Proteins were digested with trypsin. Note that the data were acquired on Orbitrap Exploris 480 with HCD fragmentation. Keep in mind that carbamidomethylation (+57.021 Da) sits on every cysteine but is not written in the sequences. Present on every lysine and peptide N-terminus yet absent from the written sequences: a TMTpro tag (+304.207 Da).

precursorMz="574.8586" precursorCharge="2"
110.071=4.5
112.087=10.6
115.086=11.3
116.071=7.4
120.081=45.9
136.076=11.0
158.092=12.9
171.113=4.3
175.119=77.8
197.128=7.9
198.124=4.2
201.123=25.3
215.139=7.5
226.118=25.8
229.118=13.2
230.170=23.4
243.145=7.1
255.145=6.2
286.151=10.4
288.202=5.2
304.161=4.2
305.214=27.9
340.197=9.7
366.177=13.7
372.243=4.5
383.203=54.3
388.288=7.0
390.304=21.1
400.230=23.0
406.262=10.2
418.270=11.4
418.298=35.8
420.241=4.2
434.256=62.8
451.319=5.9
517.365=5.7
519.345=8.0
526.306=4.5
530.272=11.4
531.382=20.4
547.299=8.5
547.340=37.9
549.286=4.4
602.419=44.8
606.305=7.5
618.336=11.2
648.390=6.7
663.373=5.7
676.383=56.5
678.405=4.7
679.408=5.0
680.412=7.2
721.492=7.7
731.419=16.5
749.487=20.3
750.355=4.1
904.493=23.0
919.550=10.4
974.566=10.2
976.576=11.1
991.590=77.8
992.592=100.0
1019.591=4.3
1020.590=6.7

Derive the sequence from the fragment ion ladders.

Precursor m/z 574.8586, charge 2+, neutral mass 1147.703 Da.

y series | from C-terminus | start H2O + H+ (19.018):
y1 175.119: +156.101 = R
y3 400.230: +225.111 = tentatively P + Q, order unknown
y4 547.299: +147.069 = F
y5 618.336: +71.037 = A
y6 731.419: +113.083 = L/I
Final y -> MH+: 417.29 = L/I with the terminal +304.21

b ladder (N-terminus first), start = proton (1.007):
b1 418.298: +417.291 = L/I with the terminal +304.21
b2 531.382: +113.084 = L/I
b3 602.419: +71.037 = A
b4 749.487: +147.068 = F
Gap from the last b ion to MH+ - H2O: 381.21 = an open gap

These singly charged ions give only part of the sequence: LLAF<225.111>R. I and L are not distinguished.

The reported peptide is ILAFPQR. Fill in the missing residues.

225.111 = PQ (calculated 225.111)
The whole peptide comes to 1147.704 Da, against 1147.703 measured.

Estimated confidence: 95%
Ion assignments:
m/z 112.087: immonium R-NH3
m/z 120.081: immonium F
m/z 158.092: y1-NH3
m/z 175.119: y1
m/z 286.151: y2-NH3
m/z 305.214: tag ion
m/z 383.203: y3-NH3
m/z 390.304: a1
m/z 400.230: y3
m/z 418.298: b1
m/z 530.272: y4-NH3
m/z 531.382: b2
m/z 547.299: y4
m/z 602.419: b3
m/z 618.336: y5
m/z 721.492: a4
m/z 731.419: y6
m/z 749.487: b4